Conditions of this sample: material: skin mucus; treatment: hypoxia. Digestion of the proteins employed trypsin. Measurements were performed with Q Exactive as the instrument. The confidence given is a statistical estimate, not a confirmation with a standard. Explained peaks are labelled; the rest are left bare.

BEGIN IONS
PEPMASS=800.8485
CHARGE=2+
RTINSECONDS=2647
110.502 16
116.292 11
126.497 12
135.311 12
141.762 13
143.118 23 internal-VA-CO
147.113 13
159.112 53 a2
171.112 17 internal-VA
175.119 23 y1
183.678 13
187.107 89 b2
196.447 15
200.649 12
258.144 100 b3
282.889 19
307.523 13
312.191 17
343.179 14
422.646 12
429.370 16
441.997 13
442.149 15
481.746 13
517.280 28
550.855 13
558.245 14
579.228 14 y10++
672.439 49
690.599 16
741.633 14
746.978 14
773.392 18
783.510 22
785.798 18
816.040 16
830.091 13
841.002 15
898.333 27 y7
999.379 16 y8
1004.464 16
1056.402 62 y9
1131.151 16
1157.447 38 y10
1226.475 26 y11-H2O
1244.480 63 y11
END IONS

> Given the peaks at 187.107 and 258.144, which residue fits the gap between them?
Spacing 71.037 -> alanine (A), residue mass 71.037.

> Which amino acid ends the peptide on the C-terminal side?
R, arginine.

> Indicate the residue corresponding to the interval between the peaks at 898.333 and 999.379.
That is a gap of 101.046, so it matches threonine (T) (residue mass 101.048).

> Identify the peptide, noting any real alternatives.
SVAVSTGTGEC[Carbamidomethyl]DFDR, high, 99%

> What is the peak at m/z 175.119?
The peak at m/z 175.119 is assigned to y1, which represents the last residue (R), charge 1+.

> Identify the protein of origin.
GMP reductase (GMPR2, A0A671UPA9), residues 119 to 133.

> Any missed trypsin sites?
No missed cleavages.

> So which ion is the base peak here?
Peak at m/z 258.144, assigned b3: the first 3 residues (SVA), charge 1+.